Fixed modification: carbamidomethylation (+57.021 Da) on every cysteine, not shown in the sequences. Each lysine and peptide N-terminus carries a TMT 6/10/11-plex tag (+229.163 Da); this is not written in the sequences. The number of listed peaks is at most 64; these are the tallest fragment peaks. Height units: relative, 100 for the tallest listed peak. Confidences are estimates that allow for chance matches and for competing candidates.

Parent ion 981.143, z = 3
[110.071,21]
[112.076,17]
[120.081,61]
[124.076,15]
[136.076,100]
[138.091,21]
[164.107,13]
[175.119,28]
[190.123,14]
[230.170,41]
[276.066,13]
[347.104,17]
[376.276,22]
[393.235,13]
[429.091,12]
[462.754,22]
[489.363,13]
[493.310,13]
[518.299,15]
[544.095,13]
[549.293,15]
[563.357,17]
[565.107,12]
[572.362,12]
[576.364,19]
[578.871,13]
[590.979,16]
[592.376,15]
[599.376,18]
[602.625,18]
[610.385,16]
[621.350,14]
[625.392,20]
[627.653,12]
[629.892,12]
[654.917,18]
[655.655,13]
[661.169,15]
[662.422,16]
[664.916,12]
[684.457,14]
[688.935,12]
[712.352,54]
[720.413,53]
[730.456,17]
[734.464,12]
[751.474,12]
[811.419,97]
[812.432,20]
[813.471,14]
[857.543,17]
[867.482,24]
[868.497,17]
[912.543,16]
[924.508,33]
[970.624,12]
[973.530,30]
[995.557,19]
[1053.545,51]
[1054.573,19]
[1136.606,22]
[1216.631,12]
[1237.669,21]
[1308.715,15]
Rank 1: GDFYVIEYAACDATYNEIVTLER (prob. 99%)
Mods: only the fixed ones | Backbone bonds with an ion: 12 of 22 | Neutral mass: 2940.407 Da | Order taken from the database: G1-F3, A9-A13, N16-E17, I18-V19, T20-E22
Peak identities:
ion	m/z
Imm-Y	136.076
b5	811.419
Imm-F	120.081
b4	712.352
b7	1053.545
intact tag	230.170
b6	924.508
y8	973.530
y1	175.119
y9	1136.606
y10	1237.669
internal ACD	347.104
y6	730.456
y4	518.299
b3	549.293
b8	1216.631

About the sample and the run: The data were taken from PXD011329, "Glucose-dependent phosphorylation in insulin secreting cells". Material from Rattus norvegicus was analysed. Recorded for this sample: strain: INS-1E; material: cell lysate; medium: Krebs-Ringer bicarbonate HEPES buffer; multiplexed conditions: high glucose 16.7 mM and low glucose 2.5 mM at 5, 30 and 60 min. The digesting enzyme was trypsin. Instrument = LTQ Orbitrap Elite.